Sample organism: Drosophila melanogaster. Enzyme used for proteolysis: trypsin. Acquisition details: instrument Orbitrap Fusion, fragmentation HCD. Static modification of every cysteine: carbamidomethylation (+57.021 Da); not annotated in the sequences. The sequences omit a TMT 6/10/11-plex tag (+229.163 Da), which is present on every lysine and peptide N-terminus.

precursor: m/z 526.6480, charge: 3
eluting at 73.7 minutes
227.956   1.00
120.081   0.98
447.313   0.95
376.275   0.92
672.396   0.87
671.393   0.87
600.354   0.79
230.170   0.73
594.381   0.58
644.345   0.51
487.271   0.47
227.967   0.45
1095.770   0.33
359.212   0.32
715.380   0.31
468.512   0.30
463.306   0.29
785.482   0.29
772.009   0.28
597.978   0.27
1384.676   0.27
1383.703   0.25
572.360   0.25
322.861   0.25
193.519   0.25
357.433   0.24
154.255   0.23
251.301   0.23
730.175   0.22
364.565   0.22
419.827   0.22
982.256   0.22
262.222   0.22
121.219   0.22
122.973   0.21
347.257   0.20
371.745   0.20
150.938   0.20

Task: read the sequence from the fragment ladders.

A precursor at m/z 526.6480 with charge 3+ means a neutral mass of 1576.922 Da.

y series | from C-terminus | start H2O + H+ (19.018):
y1 376.275: +357.257 = K(+229.16)
y2 447.313: +71.038 = A
y3 594.381: +147.068 = F
Last y -> MH+ (whole peptide): 983.55 = a gap, not read here

From the N-terminus, the b series, with one proton (1.007) as its origin:
b1 359.212: +358.205 = E with the terminal +229.16
b2 487.271: +128.059 = Q
b3 600.354: +113.083 = L/I
b4 671.393: +71.039 = A

Across the two ladders, b 671.393 to the complement of y 594.381: 313.16 = a gap, not read here

Together the steps give EQLA[gap 313.16]FAK, with each open stretch written as its mass. Leu and Ile weigh the same, so both are written L.

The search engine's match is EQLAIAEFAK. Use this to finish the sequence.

313.16 = IAE (calculated 313.164)
Calculated mass 1576.923 Da; observed 1576.922 Da.

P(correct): 99%
Ions assigned:
immonium F: 120.081
cleaved tag: 230.170
b1: 359.212
y1: 376.275
y2: 447.313
b2: 487.271
a3: 572.360
y3: 594.381
b3: 600.354
b4: 671.393